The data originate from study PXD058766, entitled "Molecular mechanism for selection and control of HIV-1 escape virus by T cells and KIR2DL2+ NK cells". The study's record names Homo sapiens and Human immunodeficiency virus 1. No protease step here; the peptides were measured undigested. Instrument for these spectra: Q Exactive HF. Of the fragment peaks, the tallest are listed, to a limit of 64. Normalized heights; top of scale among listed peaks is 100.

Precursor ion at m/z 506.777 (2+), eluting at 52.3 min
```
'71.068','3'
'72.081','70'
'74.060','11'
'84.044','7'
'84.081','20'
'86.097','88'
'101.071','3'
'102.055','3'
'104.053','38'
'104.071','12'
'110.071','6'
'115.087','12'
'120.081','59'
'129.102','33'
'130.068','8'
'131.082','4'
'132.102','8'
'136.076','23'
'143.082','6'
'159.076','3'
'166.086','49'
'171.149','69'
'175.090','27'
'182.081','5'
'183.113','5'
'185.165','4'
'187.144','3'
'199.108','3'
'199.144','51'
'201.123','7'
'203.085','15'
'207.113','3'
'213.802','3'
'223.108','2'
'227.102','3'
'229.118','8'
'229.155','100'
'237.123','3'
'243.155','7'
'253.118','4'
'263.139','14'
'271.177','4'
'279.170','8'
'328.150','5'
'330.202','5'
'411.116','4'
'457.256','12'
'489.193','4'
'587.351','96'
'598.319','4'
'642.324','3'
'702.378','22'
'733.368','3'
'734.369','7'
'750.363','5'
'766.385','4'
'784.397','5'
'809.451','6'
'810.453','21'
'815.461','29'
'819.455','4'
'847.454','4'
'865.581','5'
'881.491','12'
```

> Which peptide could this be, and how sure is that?
1. AAKWPETPL, probability 99%

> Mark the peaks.
imm. T (74.060), imm. E-H2O (84.044), imm. K-NH3 (84.081), imm. L/I (86.097), imm. E (102.055), a2 (115.087), y1 (132.102), b2 (143.082), y2 (229.155), b3 (271.177), PET internal (328.150), y3 (330.202), b4 (457.256), b7-H2O (766.385), b7 (784.397)

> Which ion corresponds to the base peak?
The ion at m/z 229.155 is y2, corresponding to the last 2 residues (PL), charge 1+.

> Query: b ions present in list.
b2, b3, b4 and b7.

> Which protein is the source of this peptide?
UDP-glucose:glycoprotein glucosyltransferase 2 (UGGT2, Q9NYU1, Homo sapiens), residues 40 to 48.

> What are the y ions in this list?
y1, y2 and y3.